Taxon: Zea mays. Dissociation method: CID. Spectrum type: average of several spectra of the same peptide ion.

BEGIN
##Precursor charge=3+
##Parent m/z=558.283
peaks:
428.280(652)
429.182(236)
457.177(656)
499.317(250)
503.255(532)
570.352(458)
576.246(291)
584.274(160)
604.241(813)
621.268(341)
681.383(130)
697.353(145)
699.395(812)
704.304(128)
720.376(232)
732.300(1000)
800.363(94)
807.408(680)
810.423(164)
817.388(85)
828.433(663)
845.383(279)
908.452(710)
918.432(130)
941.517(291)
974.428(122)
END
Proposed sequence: HDGFFQLEEAAPLAK (99%)
Residues the ladder does not order: H1-F4, P12-K15
Fragment ions: y(4)+ at 428.280, a(4)+ at 429.182, b(4)+ at 457.177, y(5)+ at 499.317, y(6)+ at 570.352, a(5)+ at 576.246, b(5)+ at 604.241, y(7)-H2O+ at 681.383, y(7)+ at 699.395, a(6)+ at 704.304, b(6)+ at 732.300, y(8)-H2O+ at 810.423, a(7)+ at 817.388, y(8)+ at 828.433, b(7)+ at 845.383, y(9)+ at 941.517, b(8)+ at 974.428